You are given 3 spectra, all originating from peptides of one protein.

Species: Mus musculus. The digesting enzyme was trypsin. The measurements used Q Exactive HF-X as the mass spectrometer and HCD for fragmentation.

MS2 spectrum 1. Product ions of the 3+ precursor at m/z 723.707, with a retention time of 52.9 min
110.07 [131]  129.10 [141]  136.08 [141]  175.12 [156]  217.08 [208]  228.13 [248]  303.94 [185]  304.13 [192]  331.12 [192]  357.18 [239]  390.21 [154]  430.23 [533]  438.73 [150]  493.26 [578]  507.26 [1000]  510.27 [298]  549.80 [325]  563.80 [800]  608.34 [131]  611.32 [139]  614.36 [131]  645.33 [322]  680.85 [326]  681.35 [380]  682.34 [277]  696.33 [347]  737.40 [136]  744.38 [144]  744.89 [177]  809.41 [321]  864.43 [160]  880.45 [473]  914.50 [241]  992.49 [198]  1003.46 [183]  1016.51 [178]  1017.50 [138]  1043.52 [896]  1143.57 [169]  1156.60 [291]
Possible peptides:
1. KRHEMPPHIYAIADTAYR [almost certain]
Peak labels: y1 175.12, y4 510.27, y6 696.33, y7 809.41, y8 880.45, y9 1043.52, y10 1156.60, y13(2+) 744.38, b5 682.34, b6(2+) 390.21, b7(2+) 438.73, b8(2+) 507.26, b9(2+) 563.80, b10(2+) 645.33, b11(2+) 680.85, b12(2+) 737.40, internal-DT 217.08, imm. H 110.07, imm. Y 136.08, b11(2+)+i 681.35, y13(2+)+i 744.89

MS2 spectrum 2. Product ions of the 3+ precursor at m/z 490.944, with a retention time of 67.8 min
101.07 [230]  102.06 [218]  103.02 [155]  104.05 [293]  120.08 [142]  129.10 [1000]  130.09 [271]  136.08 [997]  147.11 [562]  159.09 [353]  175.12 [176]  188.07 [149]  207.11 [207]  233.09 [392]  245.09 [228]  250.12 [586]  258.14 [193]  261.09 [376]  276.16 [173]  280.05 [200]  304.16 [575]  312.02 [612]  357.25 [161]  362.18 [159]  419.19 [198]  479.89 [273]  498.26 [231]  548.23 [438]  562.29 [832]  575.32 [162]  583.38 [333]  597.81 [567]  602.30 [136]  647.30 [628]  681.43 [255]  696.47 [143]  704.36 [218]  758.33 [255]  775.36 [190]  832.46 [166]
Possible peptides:
1. LKEVLLQVEDER [almost certain]
Peak labels: y1 175.12, y2 304.16, y3 419.19, y4 548.23, y5 647.30, y6 775.36, b5 583.38, b6 696.47, y6-17 758.33, imm. Q 101.07, imm. E 102.06

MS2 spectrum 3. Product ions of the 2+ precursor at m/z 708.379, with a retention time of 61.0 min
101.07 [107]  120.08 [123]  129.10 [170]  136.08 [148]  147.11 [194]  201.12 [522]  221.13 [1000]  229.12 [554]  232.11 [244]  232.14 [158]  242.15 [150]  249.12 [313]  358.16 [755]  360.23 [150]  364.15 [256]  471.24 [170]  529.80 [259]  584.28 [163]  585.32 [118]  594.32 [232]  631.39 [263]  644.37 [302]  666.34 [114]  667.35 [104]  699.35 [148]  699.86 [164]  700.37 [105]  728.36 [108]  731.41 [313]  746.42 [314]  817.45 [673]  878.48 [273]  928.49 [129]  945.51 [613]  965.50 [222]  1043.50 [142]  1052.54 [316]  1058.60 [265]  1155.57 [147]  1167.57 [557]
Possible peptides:
1. DLELQADSAIKGR [almost certain]
Peak labels: y2 232.14, y3 360.23, y6 631.39, y7 746.42, y8 817.45, y9 945.51, y10 1058.60, y10(2+) 529.80, y11(2+) 594.32, b2 229.12, b3 358.16, b4 471.24, y9-17 928.49, y11-18(2+) 585.32, a2 201.12, precursor-17(2+) 699.86, internal-LQ 242.15, imm. Q 101.07

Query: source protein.
Myosin-11 (Myh11, O08638).